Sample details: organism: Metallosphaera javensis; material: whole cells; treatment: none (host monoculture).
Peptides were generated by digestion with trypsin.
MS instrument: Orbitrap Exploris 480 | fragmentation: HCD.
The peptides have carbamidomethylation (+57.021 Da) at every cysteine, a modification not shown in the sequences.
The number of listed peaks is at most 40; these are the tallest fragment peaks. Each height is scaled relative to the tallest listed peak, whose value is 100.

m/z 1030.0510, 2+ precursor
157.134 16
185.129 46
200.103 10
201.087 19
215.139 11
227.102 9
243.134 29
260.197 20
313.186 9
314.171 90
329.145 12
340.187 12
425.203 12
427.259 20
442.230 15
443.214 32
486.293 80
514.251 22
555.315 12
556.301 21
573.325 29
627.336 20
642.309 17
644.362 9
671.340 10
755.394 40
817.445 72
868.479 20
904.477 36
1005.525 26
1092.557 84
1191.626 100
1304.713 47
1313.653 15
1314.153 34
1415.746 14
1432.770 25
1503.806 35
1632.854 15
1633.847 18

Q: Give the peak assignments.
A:
157.134	a(2)
185.129	b(2)
200.103	internal AQ
201.087	internal AE
215.139	internal EL-CO
227.102	internal PE
243.134	internal EL
260.197	y(2)
313.186	internal AQI
314.171	b(3)
329.145	internal EAQ
340.187	internal PEL
427.259	b(4)
442.230	internal LEAQ
443.214	internal AELE
486.293	y(4)
555.315	y(5)-H2O
556.301	b(5)
573.325	y(5)
627.336	b(6)
671.340	internal PFSPEL
755.394	b(7)
817.445	y(7)
868.479	b(8)
904.477	y(8)
1005.525	y(9)
1092.557	y(10)
1191.626	y(11)
1304.713	y(12)
1415.746	y(13)-NH3
1432.770	y(13)
1503.806	y(14)
1632.854	y(15)
1633.847	y(15) isotope

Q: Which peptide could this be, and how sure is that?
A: IAELEAQIVSTSPFSPELK [99%]

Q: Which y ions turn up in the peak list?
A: y2, y4, y5, y7, y8, y9, y10, y11, y12, y13, y14 and y15.